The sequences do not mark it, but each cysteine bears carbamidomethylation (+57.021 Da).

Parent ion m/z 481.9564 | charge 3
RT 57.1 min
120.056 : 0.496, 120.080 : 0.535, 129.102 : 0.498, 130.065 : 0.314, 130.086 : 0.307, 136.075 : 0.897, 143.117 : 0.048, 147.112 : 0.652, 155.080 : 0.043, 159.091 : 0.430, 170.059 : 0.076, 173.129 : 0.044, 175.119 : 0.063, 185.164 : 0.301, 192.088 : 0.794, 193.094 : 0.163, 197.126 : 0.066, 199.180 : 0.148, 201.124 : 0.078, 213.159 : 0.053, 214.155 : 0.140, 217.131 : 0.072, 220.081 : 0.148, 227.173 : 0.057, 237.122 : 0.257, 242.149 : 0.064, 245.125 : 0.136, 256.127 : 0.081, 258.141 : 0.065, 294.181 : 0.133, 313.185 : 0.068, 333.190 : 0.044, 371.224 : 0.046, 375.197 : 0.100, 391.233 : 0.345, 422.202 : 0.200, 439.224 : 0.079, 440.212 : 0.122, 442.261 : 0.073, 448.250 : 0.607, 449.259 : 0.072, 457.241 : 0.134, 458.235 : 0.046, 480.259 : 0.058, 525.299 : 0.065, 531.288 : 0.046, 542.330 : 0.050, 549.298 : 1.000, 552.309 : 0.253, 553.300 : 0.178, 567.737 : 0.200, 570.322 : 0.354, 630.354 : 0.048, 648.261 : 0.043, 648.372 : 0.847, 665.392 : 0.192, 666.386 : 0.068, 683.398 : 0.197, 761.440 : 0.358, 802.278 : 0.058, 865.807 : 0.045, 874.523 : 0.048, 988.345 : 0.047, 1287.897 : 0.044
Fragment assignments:
y1 +K 147.11
y2 +F 294.18
y3 +P 391.23
y4 +G 448.25
y5 +T 549.30
y6 +V 648.37
y7 +L 761.44
y8 +L 874.52
b2 +QL 242.15
b3 +A 313.19
b5 +SG 457.24
b6 +L 570.32
b7 +L 683.40
y1-H2O 129.10
y1-NH3 130.09
y5-H2O 531.29
y6-H2O 630.35
b5-H2O 439.22
b5-NH3 440.21
b6-H2O 552.31
b6-NH3 553.30
b7-H2O 665.39
b7-NH3 666.39
a2 214.16
a6 542.33
internal-GP 155.08
internal-VT-CO 173.13
internal-LV-CO 185.16
internal-LL-CO 199.18
internal-VT 201.12
internal-LV 213.16
internal-PF-CO 217.13
internal-LL 227.17
internal-PF 245.13
internal-TGP 256.13
internal-SGL 258.14
internal-SGLL 371.22
imm F 120.08
Ranking: {"QLASGLLLVTGPFK": "confident, 99%"}
PTMs: none | Molecular formula: C68H114N16O18 | Calculated monoisotopic mass: 1442.8497 Da | Precursor error: -1.6 ppm | Backbone bonds with an ion: 11 of 13 | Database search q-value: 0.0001 | Observed mass: 1442.847 Da

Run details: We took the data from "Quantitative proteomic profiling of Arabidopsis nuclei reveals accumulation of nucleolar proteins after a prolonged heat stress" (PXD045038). organism=Arabidopsis thaliana. Experimental condition: strain: Col-0; material: seedling nuclei; time: 15-day-old seedlings; medium: MS medium with 1% sucrose; extract: nuclear protein extract. Enzyme: trypsin. Mass spectrometer: Q Exactive Plus.